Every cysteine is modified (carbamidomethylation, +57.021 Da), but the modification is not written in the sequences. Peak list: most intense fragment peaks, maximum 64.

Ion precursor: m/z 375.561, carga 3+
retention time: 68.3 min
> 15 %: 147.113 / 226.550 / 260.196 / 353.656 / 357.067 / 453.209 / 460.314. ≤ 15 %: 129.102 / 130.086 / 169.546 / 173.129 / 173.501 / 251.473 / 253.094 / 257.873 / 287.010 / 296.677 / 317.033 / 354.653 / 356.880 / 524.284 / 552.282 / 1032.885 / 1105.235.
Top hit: SLHDVLSILK, 0.99
Chemical formula: C51H89N13O15
Backbone bonds with an ion: 5 of 9
Protein: T-complex protein 1 subunit alpha (FOMPIDRAFT_1021074, S8ELA9)
Measured neutral mass: 1123.661 Da
Order not shown by the fragments: S1-D4, S7-I8
Fragment annotation:
| m/z | ion |
|---|---|
| 147.113 | y1 |
| 260.196 | y2 |
| 460.314 | y4 |
| 453.209 | b4 |
| 552.282 | b5 |
| 129.102 | y1-H2O |
| 130.086 | y1-NH3 |
| 173.129 | a2 |
| 524.284 | a5 |

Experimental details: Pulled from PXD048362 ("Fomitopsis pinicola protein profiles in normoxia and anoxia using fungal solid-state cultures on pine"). Organism of origin: Fomitopsis pinicola. Protein digestion was performed with trypsin. Spectra from Orbitrap Exploris 480.